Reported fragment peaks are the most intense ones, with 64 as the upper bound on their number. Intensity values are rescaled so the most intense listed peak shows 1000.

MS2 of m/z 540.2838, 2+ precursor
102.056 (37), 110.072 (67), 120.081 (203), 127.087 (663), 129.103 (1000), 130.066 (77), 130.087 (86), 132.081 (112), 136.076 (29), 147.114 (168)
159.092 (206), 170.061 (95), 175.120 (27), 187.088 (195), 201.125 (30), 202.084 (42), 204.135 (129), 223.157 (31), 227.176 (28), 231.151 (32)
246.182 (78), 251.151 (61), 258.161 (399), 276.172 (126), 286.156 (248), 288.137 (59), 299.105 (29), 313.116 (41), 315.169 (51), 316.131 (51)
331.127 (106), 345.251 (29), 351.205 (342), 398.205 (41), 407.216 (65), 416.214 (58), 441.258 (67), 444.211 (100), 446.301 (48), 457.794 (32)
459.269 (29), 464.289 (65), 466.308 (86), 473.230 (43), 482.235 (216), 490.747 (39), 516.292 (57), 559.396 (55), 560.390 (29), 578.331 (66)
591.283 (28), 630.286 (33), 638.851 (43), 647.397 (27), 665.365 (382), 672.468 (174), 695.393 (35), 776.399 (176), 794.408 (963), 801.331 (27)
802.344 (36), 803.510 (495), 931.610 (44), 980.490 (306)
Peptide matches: {"VWESNIFGK": "confident"}
PTMs: none
Theoretical neutral mass: 1078.5447 Da
Mass error: +7.7 ppm
Explained intensity: 63%
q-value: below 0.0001
Protein: Stage IV sporulation protein A (DEACI_2607, A0A8S0Y3G1)
Residues: 441-449
Protein's organism: Acididesulfobacillus acetoxydans
Peaks accounted for: imm E (102.056), imm F (120.081), y1-H2O (129.103), y1-NH3 (130.087), y1 (147.114), imm W (159.092), int(SN) (202.084), y2 (204.135), a2 (258.161), b2 (286.156), int(WE-CO) (288.137), int(ESN-H2O) (313.116), int(SNI) (315.169), int(WE) (316.131), int(ESN) (331.127), y3 (351.205), int(ESNI) (444.211), y4 (464.289), y8-NH3++ (482.235), y8++ (490.747), y5 (578.331), y6 (665.365), y7-H2O (776.399), y7 (794.408), y8 (980.490)
Apparently also in the isolation window: FKMLLTVVK (2+, m/z 539.84): y2 (246.182), b2 (276.172), y3 (345.251), b3 (407.216), y4 (446.301), y6 (672.468), y7 (803.510), y8 (931.610)

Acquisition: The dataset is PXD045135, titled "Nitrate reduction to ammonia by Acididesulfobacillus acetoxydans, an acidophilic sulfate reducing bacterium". Organism of origin: Acididesulfobacillus acetoxydans. Experimental condition: strain: DSM 29876; material: cells; medium: anoxic basal medium with glycerol and yeast extract; time: mid-exponential phase; treatment: nitrate as electron acceptor (20 mM nitrate). Protease for the digest: trypsin. The measurements used Orbitrap Exploris 480 as the mass spectrometer and HCD for fragmentation.